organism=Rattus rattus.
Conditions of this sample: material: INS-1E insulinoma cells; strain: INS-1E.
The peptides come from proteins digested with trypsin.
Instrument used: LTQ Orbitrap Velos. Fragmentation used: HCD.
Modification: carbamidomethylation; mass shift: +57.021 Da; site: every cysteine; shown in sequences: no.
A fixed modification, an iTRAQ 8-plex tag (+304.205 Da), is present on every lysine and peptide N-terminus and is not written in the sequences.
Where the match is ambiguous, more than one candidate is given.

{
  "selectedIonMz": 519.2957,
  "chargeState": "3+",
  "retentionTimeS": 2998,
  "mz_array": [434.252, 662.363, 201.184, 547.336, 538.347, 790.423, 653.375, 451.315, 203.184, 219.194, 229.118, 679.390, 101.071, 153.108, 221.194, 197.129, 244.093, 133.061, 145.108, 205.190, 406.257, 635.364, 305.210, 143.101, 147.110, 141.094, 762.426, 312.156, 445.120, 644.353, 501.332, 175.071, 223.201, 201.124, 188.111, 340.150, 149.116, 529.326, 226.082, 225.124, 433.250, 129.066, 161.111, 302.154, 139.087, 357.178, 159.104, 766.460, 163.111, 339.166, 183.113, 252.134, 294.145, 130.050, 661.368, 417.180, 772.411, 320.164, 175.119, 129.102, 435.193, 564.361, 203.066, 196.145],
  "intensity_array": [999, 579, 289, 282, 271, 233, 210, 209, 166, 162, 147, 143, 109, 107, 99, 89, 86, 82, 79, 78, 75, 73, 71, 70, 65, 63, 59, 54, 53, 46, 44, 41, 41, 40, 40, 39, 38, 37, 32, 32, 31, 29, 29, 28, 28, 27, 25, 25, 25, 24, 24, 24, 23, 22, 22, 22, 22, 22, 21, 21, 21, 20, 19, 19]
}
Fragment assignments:
ion	m/z
y(1)	451.315
y(2)	538.347
y(3)	653.375
y(4)	766.460
b(1)	434.252
b(2)	547.336
b(3)	662.363
b(4)	790.423
y(3)-H2O	635.364
b(2)-H2O	529.326
b(3)-H2O	644.353
b(4)-H2O	772.411
a(1)	406.257
a(4)	762.426
DS-CO internal	175.071
LD-CO internal	201.124
DS internal	203.066
LD internal	229.118
DQ internal	244.093
LDQ internal	357.178
imm(Q)	101.071
whole tag	305.210
Best hit: ELDQLDSK, 0.99
Mods: only the fixed ones
Monoisotopic mass: 1554.8715 Da
Mass error: -4.0 ppm
Explained intensity: 61%
Bonds covered: 7 of 7
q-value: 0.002